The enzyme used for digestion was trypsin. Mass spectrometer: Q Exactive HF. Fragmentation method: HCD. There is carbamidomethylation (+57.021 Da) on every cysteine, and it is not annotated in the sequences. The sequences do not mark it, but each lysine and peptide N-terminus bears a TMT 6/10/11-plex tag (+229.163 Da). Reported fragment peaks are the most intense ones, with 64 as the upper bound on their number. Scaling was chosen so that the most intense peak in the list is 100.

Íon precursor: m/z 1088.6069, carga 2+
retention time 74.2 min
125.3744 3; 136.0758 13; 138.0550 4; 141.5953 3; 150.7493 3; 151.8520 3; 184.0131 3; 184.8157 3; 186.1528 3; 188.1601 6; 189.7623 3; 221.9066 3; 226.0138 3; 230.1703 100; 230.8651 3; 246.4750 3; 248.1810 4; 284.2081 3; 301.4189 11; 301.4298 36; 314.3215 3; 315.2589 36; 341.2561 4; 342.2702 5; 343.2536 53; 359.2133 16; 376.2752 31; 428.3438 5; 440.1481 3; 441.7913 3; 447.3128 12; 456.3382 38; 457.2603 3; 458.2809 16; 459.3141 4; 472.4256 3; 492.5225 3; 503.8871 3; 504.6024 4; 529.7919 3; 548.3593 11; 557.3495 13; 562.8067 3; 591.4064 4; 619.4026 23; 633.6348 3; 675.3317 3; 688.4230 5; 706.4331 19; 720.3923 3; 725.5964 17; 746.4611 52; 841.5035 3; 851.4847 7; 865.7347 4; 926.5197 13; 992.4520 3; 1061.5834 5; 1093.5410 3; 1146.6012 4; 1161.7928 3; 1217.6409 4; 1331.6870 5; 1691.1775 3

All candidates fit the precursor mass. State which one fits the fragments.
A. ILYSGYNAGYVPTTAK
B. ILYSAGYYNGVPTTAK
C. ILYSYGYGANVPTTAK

C, which is ILYSYGYGANVPTTAK. Matched b and y ion counts: 10 for A, 9 for B and 12 for C.

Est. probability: 99%
Labelled peaks: 136.0758 (Y immonium); 230.1703 (intact tag); 315.2589 (a1); 343.2536 (b1); 376.2752 (y1); 428.3438 (a2); 447.3128 (y2); 456.3382 (b2); 548.3593 (y3); 591.4064 (a3); 619.4026 (b3); 688.4230 (b4-H2O); 706.4331 (b4); 746.4611 (y5); 851.4847 (b5-H2O); 926.5197 (b6); 1146.6012 (b8); 1217.6409 (b9); 1331.6870 (b10)